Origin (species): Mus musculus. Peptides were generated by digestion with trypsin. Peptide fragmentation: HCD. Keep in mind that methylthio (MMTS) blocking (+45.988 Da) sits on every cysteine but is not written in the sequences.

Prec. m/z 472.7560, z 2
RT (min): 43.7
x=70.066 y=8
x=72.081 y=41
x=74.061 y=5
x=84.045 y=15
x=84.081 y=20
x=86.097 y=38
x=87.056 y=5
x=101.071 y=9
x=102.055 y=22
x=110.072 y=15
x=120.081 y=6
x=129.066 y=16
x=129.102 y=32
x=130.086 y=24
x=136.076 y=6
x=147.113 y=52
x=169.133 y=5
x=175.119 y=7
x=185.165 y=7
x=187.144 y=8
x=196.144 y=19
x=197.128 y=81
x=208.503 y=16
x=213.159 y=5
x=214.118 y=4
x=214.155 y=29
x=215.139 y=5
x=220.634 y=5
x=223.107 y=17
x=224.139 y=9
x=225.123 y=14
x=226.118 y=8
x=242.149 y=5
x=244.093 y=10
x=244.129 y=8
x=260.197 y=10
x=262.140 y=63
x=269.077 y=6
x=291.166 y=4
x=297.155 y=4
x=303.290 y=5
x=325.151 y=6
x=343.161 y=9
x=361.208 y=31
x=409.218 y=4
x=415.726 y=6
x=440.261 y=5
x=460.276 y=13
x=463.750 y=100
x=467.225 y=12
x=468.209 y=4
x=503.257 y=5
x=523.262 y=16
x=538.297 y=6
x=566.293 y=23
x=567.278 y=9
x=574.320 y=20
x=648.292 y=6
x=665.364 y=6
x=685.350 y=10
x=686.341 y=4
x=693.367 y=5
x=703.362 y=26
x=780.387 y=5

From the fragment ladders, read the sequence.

A precursor at m/z 472.7560 with charge 2+ means a neutral mass of 943.497 Da.

y series, read from the C-terminus, beginning at water plus a proton (19.018):
y1 147.113: +128.095 = K
y2 262.140: +115.027 = D
y3 361.208: +99.068 = V
y4 460.276: +99.068 = V
y5 574.320: +114.044 = N
y6 703.362: +129.042 = E
Intact peptide (MH+) less the final y ion: 241.14 = a mass that would fit L/I + Q

These steps get as far as [241.14 Da]ENVVDK, leaving the gaps open.

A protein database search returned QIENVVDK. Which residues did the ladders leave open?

QI accounts for the 241.14 gap (calc. 241.143).
Calculated mass 943.497 Da; observed 943.497 Da.

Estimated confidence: high, 99%
Peaks accounted for: 72.081 imm. V, 84.045 imm. E-18, 84.081 imm. K-17, 86.097 imm. L/I, 87.056 imm. N, 101.071 a_1, 102.055 imm. E, 129.102 y_1-18, 130.086 y_1-17, 147.113 y_1, 214.118 internal-NV, 214.155 a_2, 224.139 b_2-18, 225.123 b_2-17, 242.149 b_2, 244.093 internal-EN, 244.129 y_2-18, 262.140 y_2, 325.151 internal-ENV-18, 343.161 internal-ENV, 361.208 y_3, 460.276 y_4, 463.750 precursor-18^2, 467.225 b_4-18, 468.209 b_4-17, 566.293 b_5-18, 567.278 b_5-17, 574.320 y_5, 665.364 b_6-18, 685.350 y_6-18, 686.341 y_6-17, 703.362 y_6, 780.387 b_7-18